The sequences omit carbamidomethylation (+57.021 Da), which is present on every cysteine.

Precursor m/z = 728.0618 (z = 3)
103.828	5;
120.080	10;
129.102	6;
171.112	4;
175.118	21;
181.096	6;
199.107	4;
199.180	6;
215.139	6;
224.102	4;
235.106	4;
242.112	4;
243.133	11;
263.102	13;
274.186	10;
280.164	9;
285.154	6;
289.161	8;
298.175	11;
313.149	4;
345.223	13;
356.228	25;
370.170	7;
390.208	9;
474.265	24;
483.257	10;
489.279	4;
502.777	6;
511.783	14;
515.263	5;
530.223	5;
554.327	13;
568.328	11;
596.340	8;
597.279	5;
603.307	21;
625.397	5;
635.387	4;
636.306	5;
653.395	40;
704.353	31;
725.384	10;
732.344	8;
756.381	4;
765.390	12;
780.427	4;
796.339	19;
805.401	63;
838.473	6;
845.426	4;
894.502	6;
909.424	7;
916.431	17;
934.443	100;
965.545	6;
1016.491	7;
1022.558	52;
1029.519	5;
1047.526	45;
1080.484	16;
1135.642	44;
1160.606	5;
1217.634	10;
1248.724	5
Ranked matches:
#1 KAGVPTVPGSAGLIETTEEAVR (confidence 99%)
Mass error: -0.2 ppm; Share of listed intensity explained: 81%; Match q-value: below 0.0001; Protein match: Biotin carboxylase (AXG93_669s1170, A0A176W9Z8); Residues: 222-243; Species: Marchantia polymorpha; Measured neutral mass: 2181.164 Da; Stretches of unproven order: K1-V4, P5-T6, P8-S10
Labelled peaks:
ion	m/z
b3-H2O²⁺	120.080
int GL	171.112
y1	175.118
int PT-H2O	181.096
int PT	199.107
int IE-CO	215.139
int PGS-H2O	224.102
int PGS	242.112
int IE	243.133
y2	274.186
int VPT-H2O	280.164
int VPT	298.175
int PGSA	313.149
y3	345.223
b4	356.228
int PGSAG	370.170
y4	474.265
int PGSAGL	483.257
b12-H2O²⁺	502.777
b12²⁺	511.783
y9-H2O²⁺	515.263
b6	554.327
b13²⁺	568.328
y5	603.307
a7	625.397
b7-H2O	635.387
b7	653.395
y6	704.353
y15-H2O²⁺	756.381
y15²⁺	765.390
y7	805.401
b10	894.502
y8-H2O	916.431
y8	934.443
b11	965.545
b12	1022.558
y9-H2O	1029.519
y9	1047.526
b13	1135.642
y10	1160.606
y11	1217.634
b14	1248.724
Probably co-isolated: FDIGNLCM(ox)VTGGR, charge 2, m/z 728.34; its peaks: b2 263.102, y3 289.161, y4 390.208, y5 489.279, y6 636.306, y7 796.339, y8 909.424, y10 1080.484

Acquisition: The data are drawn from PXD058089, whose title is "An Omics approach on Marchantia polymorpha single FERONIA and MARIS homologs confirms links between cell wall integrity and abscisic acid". The biological material was derived from Marchantia polymorpha. Experimental condition: run type: fraction series; material: thallus with rhizoids; pooled conditions: Tak-1, Tak-2, Mpfer-1, Mpmri-1; extract: strong cation exchange fractionation; fraction: SCX fraction 8. Peptides were generated by digestion with trypsin. Instrument used: Q Exactive Plus. Fragmentation used: HCD.